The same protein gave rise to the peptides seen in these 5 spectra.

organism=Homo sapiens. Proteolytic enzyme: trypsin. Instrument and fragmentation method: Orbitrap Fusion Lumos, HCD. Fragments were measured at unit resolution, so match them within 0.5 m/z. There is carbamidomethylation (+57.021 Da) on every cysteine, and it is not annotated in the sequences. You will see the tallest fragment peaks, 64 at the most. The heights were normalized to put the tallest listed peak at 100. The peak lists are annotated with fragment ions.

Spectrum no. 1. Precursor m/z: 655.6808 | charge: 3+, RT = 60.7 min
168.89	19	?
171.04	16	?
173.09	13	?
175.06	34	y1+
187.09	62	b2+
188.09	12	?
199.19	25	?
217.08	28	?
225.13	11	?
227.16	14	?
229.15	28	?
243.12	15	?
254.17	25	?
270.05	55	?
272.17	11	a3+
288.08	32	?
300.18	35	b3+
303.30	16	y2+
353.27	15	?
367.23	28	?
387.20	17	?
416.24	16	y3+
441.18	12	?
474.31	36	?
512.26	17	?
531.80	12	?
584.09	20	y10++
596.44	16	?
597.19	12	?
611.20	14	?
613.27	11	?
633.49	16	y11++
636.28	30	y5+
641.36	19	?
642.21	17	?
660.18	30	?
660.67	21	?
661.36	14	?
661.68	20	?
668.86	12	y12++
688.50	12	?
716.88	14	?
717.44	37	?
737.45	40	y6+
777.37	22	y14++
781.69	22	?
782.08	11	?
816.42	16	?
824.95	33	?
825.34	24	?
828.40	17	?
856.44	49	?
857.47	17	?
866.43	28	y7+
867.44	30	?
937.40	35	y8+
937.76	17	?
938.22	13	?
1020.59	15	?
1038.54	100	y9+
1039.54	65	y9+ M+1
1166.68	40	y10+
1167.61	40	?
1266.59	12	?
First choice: EGLIDTAVKTAETGYIQR
Confidence: 99%

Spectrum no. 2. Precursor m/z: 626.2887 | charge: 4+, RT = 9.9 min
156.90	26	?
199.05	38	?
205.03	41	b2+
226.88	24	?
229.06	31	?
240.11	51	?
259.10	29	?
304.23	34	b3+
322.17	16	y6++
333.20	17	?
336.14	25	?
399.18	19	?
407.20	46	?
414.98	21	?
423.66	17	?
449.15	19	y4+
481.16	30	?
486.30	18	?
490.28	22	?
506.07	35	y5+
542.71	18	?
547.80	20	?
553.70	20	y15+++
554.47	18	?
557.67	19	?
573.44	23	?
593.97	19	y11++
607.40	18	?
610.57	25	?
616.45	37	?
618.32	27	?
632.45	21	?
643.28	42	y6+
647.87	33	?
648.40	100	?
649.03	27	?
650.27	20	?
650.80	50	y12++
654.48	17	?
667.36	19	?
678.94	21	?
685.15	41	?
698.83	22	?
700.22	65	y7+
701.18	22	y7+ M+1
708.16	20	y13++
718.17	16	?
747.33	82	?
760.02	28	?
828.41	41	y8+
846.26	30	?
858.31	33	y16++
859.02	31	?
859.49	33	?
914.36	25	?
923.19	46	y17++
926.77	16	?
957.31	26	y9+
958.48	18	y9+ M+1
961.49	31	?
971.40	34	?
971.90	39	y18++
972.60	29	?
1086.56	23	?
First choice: FGVEQPEGDEDLTKEKGHGGCGR
Confidence: 99%

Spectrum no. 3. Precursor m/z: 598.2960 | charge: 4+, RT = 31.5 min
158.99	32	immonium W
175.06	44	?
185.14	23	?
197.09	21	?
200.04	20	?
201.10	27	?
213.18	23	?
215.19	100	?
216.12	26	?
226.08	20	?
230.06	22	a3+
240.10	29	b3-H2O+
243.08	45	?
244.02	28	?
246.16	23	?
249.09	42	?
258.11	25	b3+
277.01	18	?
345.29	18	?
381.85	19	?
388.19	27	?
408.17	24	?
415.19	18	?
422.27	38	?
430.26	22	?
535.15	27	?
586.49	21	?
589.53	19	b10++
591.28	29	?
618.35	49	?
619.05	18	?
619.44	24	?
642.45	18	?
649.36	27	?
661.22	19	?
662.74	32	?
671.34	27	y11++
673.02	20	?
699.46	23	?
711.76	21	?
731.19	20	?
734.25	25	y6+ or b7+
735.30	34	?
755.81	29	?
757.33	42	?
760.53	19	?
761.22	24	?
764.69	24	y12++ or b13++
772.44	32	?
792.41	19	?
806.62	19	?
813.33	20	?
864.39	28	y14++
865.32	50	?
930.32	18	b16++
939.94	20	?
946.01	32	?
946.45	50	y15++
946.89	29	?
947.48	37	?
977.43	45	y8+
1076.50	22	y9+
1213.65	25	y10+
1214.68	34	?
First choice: SGLELYAEWKHVNEDSQEKK
Confidence: 99%

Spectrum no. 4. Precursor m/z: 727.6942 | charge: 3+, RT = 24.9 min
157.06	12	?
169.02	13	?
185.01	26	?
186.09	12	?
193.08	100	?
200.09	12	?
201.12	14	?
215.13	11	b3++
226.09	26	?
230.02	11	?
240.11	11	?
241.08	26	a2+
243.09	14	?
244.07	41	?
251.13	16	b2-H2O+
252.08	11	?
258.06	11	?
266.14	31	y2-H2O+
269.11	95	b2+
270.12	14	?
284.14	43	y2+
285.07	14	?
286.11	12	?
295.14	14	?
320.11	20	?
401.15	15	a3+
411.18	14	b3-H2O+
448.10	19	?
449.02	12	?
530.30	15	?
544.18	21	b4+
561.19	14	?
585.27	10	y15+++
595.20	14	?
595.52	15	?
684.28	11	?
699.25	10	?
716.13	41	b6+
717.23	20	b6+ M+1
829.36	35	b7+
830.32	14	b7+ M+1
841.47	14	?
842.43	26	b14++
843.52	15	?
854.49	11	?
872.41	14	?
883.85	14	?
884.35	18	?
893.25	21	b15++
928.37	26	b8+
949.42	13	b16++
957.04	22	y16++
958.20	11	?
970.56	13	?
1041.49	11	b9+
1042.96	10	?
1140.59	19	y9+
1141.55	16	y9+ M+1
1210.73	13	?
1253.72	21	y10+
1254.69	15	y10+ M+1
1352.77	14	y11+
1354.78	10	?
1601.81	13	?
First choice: HMCDGDIVIFNRQPTLHK
Confidence: 99%

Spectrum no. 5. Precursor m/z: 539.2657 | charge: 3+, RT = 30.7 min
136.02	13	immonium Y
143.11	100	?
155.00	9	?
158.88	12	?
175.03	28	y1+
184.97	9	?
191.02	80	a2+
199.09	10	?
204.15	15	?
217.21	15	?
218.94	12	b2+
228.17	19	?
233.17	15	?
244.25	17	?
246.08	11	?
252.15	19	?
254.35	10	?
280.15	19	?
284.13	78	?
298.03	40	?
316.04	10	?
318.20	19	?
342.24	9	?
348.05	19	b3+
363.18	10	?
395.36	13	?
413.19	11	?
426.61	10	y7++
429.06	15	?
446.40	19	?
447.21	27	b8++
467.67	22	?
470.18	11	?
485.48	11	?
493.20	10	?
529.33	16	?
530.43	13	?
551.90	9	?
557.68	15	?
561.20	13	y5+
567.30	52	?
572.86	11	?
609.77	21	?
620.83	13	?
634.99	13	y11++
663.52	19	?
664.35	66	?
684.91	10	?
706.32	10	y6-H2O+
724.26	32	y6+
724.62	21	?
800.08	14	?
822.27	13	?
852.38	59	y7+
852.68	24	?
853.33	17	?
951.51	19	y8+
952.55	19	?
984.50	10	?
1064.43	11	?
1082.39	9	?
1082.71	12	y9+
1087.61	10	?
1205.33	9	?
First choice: SMESVMVKYDATVR
Confidence: 99%

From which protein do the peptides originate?
DNA-directed RNA polymerase II subunit RPB1 (POLR2A, P24928).